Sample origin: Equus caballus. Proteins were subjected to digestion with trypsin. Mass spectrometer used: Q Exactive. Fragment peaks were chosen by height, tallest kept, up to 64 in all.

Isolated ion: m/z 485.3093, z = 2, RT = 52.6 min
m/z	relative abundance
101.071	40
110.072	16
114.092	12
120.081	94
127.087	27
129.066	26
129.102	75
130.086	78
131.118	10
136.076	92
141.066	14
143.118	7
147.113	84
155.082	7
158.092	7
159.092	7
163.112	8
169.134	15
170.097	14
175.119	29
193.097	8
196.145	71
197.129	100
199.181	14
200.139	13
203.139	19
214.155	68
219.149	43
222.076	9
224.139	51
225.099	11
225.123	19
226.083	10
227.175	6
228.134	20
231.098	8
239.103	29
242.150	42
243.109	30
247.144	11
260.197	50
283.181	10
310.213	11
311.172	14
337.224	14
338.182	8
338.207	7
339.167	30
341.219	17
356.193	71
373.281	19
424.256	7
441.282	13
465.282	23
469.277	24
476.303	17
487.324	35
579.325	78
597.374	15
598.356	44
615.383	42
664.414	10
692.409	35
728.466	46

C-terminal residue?
K, lysine.

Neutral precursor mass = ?
968.604 Da, calculated as (m/z − 1.00728) × 2.

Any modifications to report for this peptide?
No, nothing to report.

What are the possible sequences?
QLIQNLLK
Estimated confidence: 99%
Close rivals: none in contention

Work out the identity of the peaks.
147.11 (y1), 260.20 (y2), 373.28 (y3), 487.32 (y4), 615.38 (y5), 728.47 (y6), 242.15 (b2), 129.10 (y1-H2O), 130.09 (y1-NH3), 598.36 (y5-NH3), 224.14 (b2-H2O), 225.12 (b2-NH3), 337.22 (b3-H2O), 338.21 (b3-NH3), 465.28 (b4-H2O), 579.33 (b5-H2O), 692.41 (b6-H2O), 101.07 (a1), 214.16 (a2), 476.30 (prec-H2O^2+), 199.18 (int. LI-CO), 200.14 (int. NL-CO), 227.18 (int. LI), 228.13 (int. NL), 243.11 (int. QN), 341.22 (int. NLL), 356.19 (int. IQN), 469.28 (int. LIQN)

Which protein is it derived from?
L-lactate dehydrogenase (LDHA, A0A9L0S7B8), residues 101 to 108 (not unique: other genes encoding it, 1).

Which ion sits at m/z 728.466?
The peak at m/z 728.466 is assigned to y6, which represents the last 6 residues (IQNLLK), charge 1+.

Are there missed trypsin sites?
No, none.

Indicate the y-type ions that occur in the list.
y1, y2, y3, y4, y5 and y6.